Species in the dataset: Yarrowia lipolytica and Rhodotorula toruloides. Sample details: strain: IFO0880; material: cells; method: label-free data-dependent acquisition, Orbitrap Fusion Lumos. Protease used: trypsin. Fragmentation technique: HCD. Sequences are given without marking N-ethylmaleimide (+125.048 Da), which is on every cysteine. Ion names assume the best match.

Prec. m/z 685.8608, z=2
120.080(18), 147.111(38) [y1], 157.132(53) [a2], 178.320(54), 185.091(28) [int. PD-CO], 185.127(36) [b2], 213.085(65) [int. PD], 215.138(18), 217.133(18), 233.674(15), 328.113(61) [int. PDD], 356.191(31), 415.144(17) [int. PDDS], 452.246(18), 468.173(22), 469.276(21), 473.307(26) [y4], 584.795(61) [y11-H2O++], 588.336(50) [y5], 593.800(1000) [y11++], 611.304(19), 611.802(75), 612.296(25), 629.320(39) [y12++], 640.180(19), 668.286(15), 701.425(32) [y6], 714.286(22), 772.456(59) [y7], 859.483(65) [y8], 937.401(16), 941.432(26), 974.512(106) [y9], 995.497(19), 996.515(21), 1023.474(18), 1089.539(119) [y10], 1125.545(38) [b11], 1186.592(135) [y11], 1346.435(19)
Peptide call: LAPDDSAIDNLVK (confidence 99%)
Modifications: none
Elemental formula: C59H99N15O22
Calculated monoisotopic mass: 1369.7089 Da
Precursor mass error: -1.4 ppm
Matched intensity: 80%
Cleavages seen: 11 of 12
Species: Rhodotorula toruloides
Neutral mass: 1369.707 Da